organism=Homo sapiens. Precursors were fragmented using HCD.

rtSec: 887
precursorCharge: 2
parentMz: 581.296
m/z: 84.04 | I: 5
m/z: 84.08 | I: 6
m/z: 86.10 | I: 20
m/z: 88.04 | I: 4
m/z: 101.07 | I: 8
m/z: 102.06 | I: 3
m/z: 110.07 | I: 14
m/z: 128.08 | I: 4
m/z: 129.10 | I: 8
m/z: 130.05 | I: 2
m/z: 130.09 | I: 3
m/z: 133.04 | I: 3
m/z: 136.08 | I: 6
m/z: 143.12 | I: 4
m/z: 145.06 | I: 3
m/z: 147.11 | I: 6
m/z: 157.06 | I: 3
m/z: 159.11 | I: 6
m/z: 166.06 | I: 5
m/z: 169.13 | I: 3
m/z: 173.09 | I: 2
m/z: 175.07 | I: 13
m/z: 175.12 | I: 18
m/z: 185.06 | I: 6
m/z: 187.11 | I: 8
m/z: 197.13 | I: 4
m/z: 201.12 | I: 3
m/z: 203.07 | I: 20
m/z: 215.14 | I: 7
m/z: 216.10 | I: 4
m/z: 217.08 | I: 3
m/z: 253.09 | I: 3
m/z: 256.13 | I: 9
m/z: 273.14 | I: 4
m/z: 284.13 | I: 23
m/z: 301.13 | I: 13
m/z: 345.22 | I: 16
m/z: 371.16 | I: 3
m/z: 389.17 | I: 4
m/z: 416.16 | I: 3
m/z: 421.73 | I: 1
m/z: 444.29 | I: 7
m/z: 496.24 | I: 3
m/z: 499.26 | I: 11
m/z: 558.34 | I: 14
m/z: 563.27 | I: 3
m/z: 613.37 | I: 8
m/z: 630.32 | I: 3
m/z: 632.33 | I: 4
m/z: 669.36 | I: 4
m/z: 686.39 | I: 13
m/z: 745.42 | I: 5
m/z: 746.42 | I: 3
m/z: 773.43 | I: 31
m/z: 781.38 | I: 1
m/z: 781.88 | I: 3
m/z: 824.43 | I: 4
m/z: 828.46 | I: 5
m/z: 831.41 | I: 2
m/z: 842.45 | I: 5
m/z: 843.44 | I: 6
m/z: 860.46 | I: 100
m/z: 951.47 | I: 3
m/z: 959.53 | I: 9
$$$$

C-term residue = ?
It is arginine (R).

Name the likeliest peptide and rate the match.
DSVSSQNVGLR
Confidence: 99%
Alternatives: none close

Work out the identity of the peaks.
175.12 y1 +R, 345.22 y3 +GL, 444.29 y4 +V, 558.34 y5 +N, 686.39 y6 +Q, 773.43 y7 +S, 860.46 y8 +S, 959.53 y9 +V, 203.07 b2 +DS, 389.17 b4 +VS, 842.45 y8-H2O, 843.44 y8-NH3, 421.73 y8-H2O(2+), 185.06 b2-H2O, 284.13 b3-H2O, 371.16 b4-H2O, 88.04 a1, 175.07 a2, 159.11 SV-CO internal, 187.11 SV internal, 216.10 SQ internal, 84.04 imm. Q-NH3, 86.10 imm. L/I, 101.07 imm. Q

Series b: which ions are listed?
b2 and b4.

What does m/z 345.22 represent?
Identity of m/z 345.22: y3 - the last 3 residues (GLR), charge 1+.